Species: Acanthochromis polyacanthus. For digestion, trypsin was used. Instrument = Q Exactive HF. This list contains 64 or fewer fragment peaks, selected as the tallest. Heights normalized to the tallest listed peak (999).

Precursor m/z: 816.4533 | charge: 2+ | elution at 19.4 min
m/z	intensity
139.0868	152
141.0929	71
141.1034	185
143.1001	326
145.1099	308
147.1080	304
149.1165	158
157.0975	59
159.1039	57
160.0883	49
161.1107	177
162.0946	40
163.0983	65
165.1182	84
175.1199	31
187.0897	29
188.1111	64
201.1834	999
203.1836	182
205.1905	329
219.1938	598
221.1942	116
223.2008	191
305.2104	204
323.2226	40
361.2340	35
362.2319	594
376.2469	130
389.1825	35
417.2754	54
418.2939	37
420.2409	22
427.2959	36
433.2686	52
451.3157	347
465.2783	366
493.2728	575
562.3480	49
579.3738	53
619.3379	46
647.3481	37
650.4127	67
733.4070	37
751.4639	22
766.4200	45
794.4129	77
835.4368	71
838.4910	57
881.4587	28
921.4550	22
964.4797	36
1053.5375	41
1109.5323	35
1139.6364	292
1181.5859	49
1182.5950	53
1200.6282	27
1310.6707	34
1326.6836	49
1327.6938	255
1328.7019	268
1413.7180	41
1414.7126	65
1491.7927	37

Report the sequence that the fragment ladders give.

Precursor (2+) at m/z 816.4533: neutral mass 1630.892 Da.

Reading the y ions from the C-terminus, with water plus a proton (19.018) as the start:
y1 451.3157: +432.2979 = K(+304.21)
y2 579.3738: +128.0581 = Q
y3 650.4127: +71.0389 = A
y4 751.4639: +101.0512 = T
y5 838.4910: +87.0271 = S
y(n) 1139.6364: +301.1454 = a stretch that the mass alone does not identify
Last y ion to MH+: 492.26 = tentatively G + M, after taking off the terminal +304.21, order unknown

b-ion series, N-terminus onward, starting at 1.007 (a proton):
b1 362.2319: +361.2246 = G with the terminal +304.21
b2 493.2728: +131.0409 = M
b4 647.3481: +154.0753 = tentatively G + P, order unknown
b5 794.4129: +147.0648 = F
b6 881.4587: +87.0458 = S
b8 1053.5375: +172.0788 = tentatively A + T, order unknown
b9 1181.5859: +128.0484 = Q
Subtracting water and the last b ion from MH+: 432.30 = K(+304.21)

Result: [iTRAQ8plex]-GM(154.0753 Da)FSTAQK[iTRAQ8plex], incomplete where a mass is shown.

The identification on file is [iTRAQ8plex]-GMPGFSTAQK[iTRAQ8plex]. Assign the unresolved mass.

Gap 154.0753 -> PG (154.074)
Calculated mass 1630.896 Da; observed 1630.892 Da.

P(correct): 0.99
Interpreted peaks: {"b1": 362.2319, "b2": 493.2728, "a2": 465.2783, "y1": 451.3157, "y8": 1139.6364, "cleaved tag": 305.2104, "b5": 794.4129, "y3": 650.4127, "y5": 838.4910, "y2": 579.3738, "b9+i": 1182.5950, "b9": 1181.5859, "y2-NH3": 562.3480, "a5": 766.4200, "b8": 1053.5375, "b4": 647.3481, "b7-H2O": 964.4797, "internal PGFS": 389.1825, "b6": 881.4587, "y4": 751.4639}